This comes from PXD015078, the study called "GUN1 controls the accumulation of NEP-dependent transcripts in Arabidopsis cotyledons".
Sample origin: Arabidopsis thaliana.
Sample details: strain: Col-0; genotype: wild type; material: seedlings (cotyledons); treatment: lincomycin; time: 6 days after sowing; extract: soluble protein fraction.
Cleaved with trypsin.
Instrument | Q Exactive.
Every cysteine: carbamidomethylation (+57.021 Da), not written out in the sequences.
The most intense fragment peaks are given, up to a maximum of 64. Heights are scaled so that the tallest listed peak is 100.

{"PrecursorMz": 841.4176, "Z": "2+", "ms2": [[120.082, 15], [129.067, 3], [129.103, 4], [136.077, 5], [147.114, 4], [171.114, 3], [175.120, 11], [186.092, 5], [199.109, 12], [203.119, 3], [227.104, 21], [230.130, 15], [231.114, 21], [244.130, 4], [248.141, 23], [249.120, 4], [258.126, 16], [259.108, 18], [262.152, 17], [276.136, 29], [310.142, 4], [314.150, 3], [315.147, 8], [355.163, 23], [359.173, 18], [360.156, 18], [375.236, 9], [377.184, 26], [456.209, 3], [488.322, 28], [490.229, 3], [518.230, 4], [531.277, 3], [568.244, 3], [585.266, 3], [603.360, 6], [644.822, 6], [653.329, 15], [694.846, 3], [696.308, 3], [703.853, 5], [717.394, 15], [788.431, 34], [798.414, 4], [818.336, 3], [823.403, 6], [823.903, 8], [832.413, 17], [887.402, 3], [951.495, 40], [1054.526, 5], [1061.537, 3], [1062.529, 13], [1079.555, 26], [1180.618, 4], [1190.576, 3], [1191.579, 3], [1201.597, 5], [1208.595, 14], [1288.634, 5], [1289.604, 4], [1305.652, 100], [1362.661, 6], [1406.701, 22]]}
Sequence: QFTPEQYANDLISR
Certainty: very strong, 99%
Modifications: none
Molecular formula: C74H112N20O25
Calculated monoisotopic mass: 1680.8107 Da
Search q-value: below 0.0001
Stretches of unproven order: Q1-F2, N9-D10
Peaks accounted for: 175.120: y1+ +R, 262.152: y2+ +S, 375.236: y3+ +I, 488.322: y4+ +L, 717.394: y6+ +ND, 788.431: y7+ +A, 951.495: y8+ +Y, 1079.555: y9+ +Q, 1208.595: y10+ +E, 1305.652: y11+ +P, 653.329: y11++, 1406.701: y12+ +T, 703.853: y12++, 276.136: b2+ +QF, 377.184: b3+ +T, 1061.537: y9-H2O+, 1062.529: y9-NH3+, 531.277: y9-H2O++, 1190.576: y10-H2O+, 1191.579: y10-NH3+, 1288.634: y11-NH3+, 644.822: y11-NH3++, 694.846: y12-H2O++, 258.126: b2-H2O+, 259.108: b2-NH3+, 359.173: b3-H2O+, 360.156: b3-NH3+, 585.266: b5-H2O+, 248.141: a2+, 832.413: precursor-H2O++, 171.114: TP-CO internal, 199.109: TP internal, 227.104: PE internal, 355.163: PEQ internal, 456.209: TPEQ internal, 518.230: PEQY internal, 120.082: immonium F, 136.077: immonium Y